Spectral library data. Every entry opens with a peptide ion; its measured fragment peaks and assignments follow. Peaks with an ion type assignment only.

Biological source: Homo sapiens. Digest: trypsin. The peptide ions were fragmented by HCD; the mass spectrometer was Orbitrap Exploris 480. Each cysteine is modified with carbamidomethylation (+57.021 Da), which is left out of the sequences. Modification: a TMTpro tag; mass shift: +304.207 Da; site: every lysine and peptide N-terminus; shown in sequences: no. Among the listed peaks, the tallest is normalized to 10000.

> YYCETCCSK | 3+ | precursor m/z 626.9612
- 136.0757 | 4035 = Y immonium,
- 262.0857 | 895 = TC internal,
- 290.0807 | 983 = CE internal,
- 305.2144 | 4925 = tag ion,
- 440.2827 | 1739 = a1,
- 451.3198 | 7056 = y1,
- 468.2777 | 10000 = b1,
- 538.3521 | 8076 = y2,
- 603.3464 | 1453 = a2,
- 631.3411 | 8181 = b2,
- 698.3828 | 4638 = y3,
- 763.3771 | 1461 = a3,
- 791.3711 | 3453 = b3,
- 858.4133 | 1478 = y4,
- 892.4200 | 1456 = a4,
- 920.4138 | 2956 = b4,
- 1003.4513 | 1208 = b5-H2O,
- 1021.4621 | 715 = b5
Posterior probability: 99%

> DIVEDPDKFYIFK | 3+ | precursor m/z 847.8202
- 120.0810 | 3043 = F immonium,
- 136.0759 | 2434 = Y immonium,
- 185.0923 | 4259 = DP-CO internal,
- 213.0871 | 796 = DP internal,
- 305.2148 | 6234 = tag ion,
- 420.2421 | 8035 = b1,
- 451.3206 | 10000 = y1,
- 505.3307 | 795 = a2,
- 533.3261 | 4145 = b2,
- 598.3900 | 4784 = y2,
- 632.3947 | 3138 = b3,
- 645.3898 | 991 = PDK internal,
- 711.4735 | 2638 = y3,
- 727.4581 | 1242 = y6++,
- 760.9289 | 1154 = b8++,
- 761.4370 | 2775 = b4,
- 792.4604 | 1076 = PDKF internal,
- 833.5004 | 2972 = y8++,
- 834.4603 | 1288 = b9++,
- 874.5373 | 1936 = y4,
- 876.4649 | 9759 = b5,
- 915.9937 | 1379 = b10++,
- 955.5241 | 2069 = y10++,
- 972.5370 | 783 = b11++,
- 1021.6086 | 1326 = y5,
- 1068.6062 | 1348 = PDKFYI internal,
- 1088.5420 | 1663 = b7
Posterior probability: 99%

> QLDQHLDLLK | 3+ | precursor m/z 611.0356
- 110.0712 | 10000 = H immonium,
- 223.1550 | 371 = HL-CO internal,
- 229.1181 | 402 = LD internal,
- 244.0929 | 149 = DQ internal,
- 251.1502 | 295 = HL internal,
- 266.1246 | 321 = QH internal,
- 305.2142 | 695 = tag ion,
- 366.1770 | 453 = HLD internal,
- 405.2782 | 203 = a1,
- 433.2726 | 1675 = b1,
- 451.3196 | 2963 = y1,
- 454.7490 | 168 = b5-H2O++,
- 455.2413 | 232 = b5-NH3++,
- 463.7539 | 1356 = b5++,
- 494.2360 | 284 = LDQH internal,
- 520.2963 | 300 = b6++,
- 546.3572 | 890 = b2,
- 564.4039 | 1824 = y2,
- 568.8037 | 175 = b7-H2O++,
- 569.2980 | 191 = b7-NH3++,
- 577.8095 | 2279 = b7++,
- 661.3837 | 4695 = b3,
- 677.4878 | 1238 = y3,
- 761.4471 | 1010 = a4,
- 789.4418 | 5009 = b4,
- 792.5140 | 1748 = y4,
- 898.5073 | 146 = a5,
- 905.5989 | 828 = y5,
- 926.5018 | 255 = b5,
- 1154.6074 | 176 = b7
Posterior probability: 99%

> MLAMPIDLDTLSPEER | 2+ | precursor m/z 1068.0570
- 175.1188 | 4740 = y1,
- 304.1609 | 2629 = y2,
- 305.2139 | 9212 = tag ion,
- 326.1705 | 1722 = PID internal,
- 408.2584 | 2029 = a1,
- 436.2543 | 6660 = b1,
- 513.2292 | 1718 = y4-NH3,
- 530.2542 | 2333 = y4,
- 549.3386 | 3328 = b2,
- 620.3752 | 8295 = b3,
- 751.4150 | 3637 = b4,
- 831.4195 | 10000 = y7,
- 1059.5289 | 5966 = y9,
- 1384.6947 | 4594 = y12,
- 1586.7705 | 1537 = y14
Posterior probability: 99%